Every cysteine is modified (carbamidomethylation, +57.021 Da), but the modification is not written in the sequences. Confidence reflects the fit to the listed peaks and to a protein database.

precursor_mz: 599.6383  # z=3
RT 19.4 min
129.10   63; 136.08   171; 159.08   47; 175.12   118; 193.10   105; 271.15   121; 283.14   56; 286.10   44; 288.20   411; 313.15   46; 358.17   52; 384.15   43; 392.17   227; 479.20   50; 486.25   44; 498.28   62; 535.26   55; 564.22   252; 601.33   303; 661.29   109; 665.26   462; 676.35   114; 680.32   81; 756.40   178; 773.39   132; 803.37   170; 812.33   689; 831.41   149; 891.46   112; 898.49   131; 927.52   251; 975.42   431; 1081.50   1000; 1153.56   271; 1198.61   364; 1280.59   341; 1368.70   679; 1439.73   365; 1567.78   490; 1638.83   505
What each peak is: 175.12 is y1, 288.20 is y2, 676.35 is y5, 773.39 is y6, 1368.70 is y12, 1439.73 is y13, 1567.78 is y15, 1638.83 is y16, 159.08 is b2, 358.17 is b5
Rank 1: SAAGAAPASPSRPSWDIR
Posterior probability: 70%
Alternative assignments: none
Precursor neutral mass: 1795.893 Da

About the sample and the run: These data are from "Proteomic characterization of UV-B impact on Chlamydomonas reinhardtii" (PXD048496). Sample: Chlamydomonas reinhardtii. The study examines how UV-B exposure changes the proteome of the green alga Chlamydomonas reinhardtii, with attention to photoprotection and light-harvesting complex proteins. Cells were exposed to UV-B or kept under a UV-B-blocking filter, both under dim white light, for 16 h, in three biological replicates each. Sample conditions: material: cells, membrane-enriched pellet; treatment: UV-B; time: 16 h; medium: High Salt Medium. Enzyme: trypsin. Acquisition was done on Q Exactive HF.